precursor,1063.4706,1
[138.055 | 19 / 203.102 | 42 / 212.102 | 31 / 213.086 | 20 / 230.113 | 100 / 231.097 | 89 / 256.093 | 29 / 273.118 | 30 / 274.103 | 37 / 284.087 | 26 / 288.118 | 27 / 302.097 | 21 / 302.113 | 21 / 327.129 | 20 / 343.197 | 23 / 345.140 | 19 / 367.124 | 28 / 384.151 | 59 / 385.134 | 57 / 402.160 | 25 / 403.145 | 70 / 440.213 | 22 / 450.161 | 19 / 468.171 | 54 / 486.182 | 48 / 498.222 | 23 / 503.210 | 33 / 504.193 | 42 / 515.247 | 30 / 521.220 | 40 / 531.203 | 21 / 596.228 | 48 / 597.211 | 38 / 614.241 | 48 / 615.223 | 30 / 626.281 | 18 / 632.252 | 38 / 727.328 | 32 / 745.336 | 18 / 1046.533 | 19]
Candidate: TEGDTQLNW (99%)
Modified residues: none
Molecular formula: C45H66N12O18
Explained intensity: 52%
Cleavages seen: 6 of 8
Protein's organism: Homo sapiens
What each peak is:
b2+ 231.097
b3+ 288.118
b4+ 403.145
b5+ 504.193
b6+ 632.252
b7+ 745.336
b4-H2O+ 385.134
b5-H2O+ 486.182
b6-H2O+ 614.241
b6-NH3+ 615.223
b7-H2O+ 727.328
a2+ 203.102
internal GDT-H2O 256.093
internal GDT 274.103
internal EGD-H2O 284.087
internal EGD 302.097
internal DTQ-H2O 327.129
internal TQL 343.197
internal DTQ 345.140
internal GDTQ 402.160

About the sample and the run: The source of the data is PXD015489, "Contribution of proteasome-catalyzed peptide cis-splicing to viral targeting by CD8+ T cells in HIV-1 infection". Taxon: Homo sapiens. Sample details: strain: C8166; material: T cell line cells; treatment: uninfected; extract: HLA class I-bound peptides (W6/32 immunoprecipitation). Prep note: protease digestion skipped. What were the spectra measured on? Orbitrap Fusion Lumos.